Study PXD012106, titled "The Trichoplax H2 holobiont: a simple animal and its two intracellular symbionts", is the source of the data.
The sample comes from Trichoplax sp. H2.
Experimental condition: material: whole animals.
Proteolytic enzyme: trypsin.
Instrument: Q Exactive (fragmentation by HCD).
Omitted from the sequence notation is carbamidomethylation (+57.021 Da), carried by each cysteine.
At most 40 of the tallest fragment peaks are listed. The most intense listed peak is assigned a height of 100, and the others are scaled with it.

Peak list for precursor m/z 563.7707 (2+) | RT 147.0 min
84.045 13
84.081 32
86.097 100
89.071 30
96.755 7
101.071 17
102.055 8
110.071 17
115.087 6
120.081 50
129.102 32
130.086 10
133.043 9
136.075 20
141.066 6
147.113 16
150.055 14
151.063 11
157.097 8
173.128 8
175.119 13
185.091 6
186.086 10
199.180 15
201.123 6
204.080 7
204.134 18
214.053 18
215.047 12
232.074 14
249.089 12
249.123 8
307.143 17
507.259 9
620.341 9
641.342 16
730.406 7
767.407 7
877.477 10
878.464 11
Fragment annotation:
84.045	immonium Q-NH3
84.081	immonium K-NH3
86.097	immonium L/I
101.071	immonium Q
120.081	immonium F
129.102	y1-H2O
130.086	y1-NH3
133.043	immonium C(cam)
147.113	y1
204.080	a2
232.074	b2
307.143	y2
507.259	y4
620.341	y5
767.407	y6
Call: ACQFLSLCK (high, 99%)
Mods: only the fixed ones | Calculated mass: 1125.5311 Da | Mass error: -3.8 ppm | Intensity explained: 53% | Observed mass: 1125.527 Da